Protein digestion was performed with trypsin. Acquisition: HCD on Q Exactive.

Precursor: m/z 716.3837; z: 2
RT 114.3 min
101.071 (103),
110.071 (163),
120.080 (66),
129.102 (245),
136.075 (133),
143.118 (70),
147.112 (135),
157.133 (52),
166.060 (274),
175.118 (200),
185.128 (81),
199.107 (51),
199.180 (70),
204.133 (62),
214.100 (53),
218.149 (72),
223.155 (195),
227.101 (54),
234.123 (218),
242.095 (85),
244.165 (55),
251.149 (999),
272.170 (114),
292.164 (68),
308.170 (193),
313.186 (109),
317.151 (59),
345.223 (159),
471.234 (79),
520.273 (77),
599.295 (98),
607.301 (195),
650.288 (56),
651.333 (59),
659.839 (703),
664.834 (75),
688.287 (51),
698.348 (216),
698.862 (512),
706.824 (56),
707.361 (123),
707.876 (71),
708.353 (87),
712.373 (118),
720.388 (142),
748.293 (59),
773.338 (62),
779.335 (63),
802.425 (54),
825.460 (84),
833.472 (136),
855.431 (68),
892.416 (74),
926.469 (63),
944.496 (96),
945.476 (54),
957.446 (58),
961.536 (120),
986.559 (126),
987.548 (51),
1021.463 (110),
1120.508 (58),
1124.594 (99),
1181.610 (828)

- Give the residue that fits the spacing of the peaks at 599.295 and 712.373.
  The step is 113.078; leucine or isoleucine (L/I) has residue mass 113.084 and matches it.

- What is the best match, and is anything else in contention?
  LHGYQLLSSGGTAK - confident, 99%

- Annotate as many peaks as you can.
  b2: 251.149
y12: 1181.610
y13(2+): 659.839
y1-H2O: 129.102
y7: 607.301
a2: 223.155
b3: 308.170
imm. H: 110.071
y8: 720.388
y9: 833.472
y1: 147.112
imm. Y: 136.075
y10: 961.536
b6: 712.373
imm. Q: 101.071
y11: 1124.594
b5: 599.295
y10-NH3: 944.496
b7: 825.460
b4: 471.234
y6: 520.273
y2: 218.149
precursor-NH3(2+): 707.876
y13-NH3(2+): 651.333